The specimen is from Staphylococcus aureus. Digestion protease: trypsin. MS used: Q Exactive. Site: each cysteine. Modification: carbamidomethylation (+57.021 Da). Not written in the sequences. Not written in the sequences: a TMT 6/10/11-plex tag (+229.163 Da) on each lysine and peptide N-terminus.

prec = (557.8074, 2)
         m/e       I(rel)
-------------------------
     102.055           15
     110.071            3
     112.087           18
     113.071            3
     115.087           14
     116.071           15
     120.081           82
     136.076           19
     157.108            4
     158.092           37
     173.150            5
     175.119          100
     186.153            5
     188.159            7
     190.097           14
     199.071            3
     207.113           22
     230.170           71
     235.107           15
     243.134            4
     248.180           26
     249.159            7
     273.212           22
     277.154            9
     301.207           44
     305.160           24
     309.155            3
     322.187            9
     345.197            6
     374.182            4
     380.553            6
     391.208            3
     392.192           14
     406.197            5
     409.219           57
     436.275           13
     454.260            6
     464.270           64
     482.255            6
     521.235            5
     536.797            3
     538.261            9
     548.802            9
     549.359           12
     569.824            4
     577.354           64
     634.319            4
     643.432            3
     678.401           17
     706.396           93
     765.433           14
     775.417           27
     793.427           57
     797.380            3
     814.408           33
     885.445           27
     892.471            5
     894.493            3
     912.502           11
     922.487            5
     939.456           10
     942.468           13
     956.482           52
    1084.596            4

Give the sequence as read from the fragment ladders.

Precursor m/z 557.8074, charge 2+, neutral mass 1113.600 Da.

The y-ion series, read from the C-terminus, with a start of 19.018 (water plus a proton):
y1 175.119: +156.101 = R
y2 322.187: +147.068 = F
y3 409.219: +87.032 = S
y4 538.261: +129.042 = E
y6 814.408: +276.147 = a gap (could be L/I + Y, in either order)
Beyond the last y ion, up to the whole peptide (MH+): 300.20 = A with the terminal +229.16

Take a proton (1.007) as the start and read the b series from the N-terminus:
b1 301.207: +300.200 = A with the terminal +229.16
b2 464.270: +163.063 = Y
b3 577.354: +113.084 = L/I
b4 706.396: +129.042 = E
b5 793.427: +87.031 = S
Between the last b ion and the whole peptide (MH+ - H2O): 303.17 = a gap (could be F + R, in either order)

Match = AYLESFR, mass (calc.) = 1113.602 Da. These steps cannot tell L from I.

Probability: 99%
Fragment annotation:
y1: 175.119
b4: 706.396
imm F: 120.081
intact tag: 230.170
b2: 464.270
b3: 577.354
b5: 793.427
y3: 409.219
b1: 301.207
y1-NH3: 158.092
y6: 814.408
b5-H2O: 775.417
y2-NH3: 305.160
a1: 273.212
int. SF-CO: 207.113
imm Y: 136.076
imm R-NH3: 112.087
a4: 678.401
int. SF: 235.107
imm E: 102.055
a5: 765.433
y3-NH3: 392.192
a2: 436.275
a3: 549.359
y2: 322.187
y4: 538.261
parent-H2O 2+: 548.802
int. YL: 277.154
int. YL-CO: 249.159
y4-NH3: 521.235
b6-H2O: 922.487
int. YLE: 406.197
y1-H2O: 157.108
y5-NH3: 634.319
int. LE: 243.134
y6-NH3: 797.380
y3-H2O: 391.208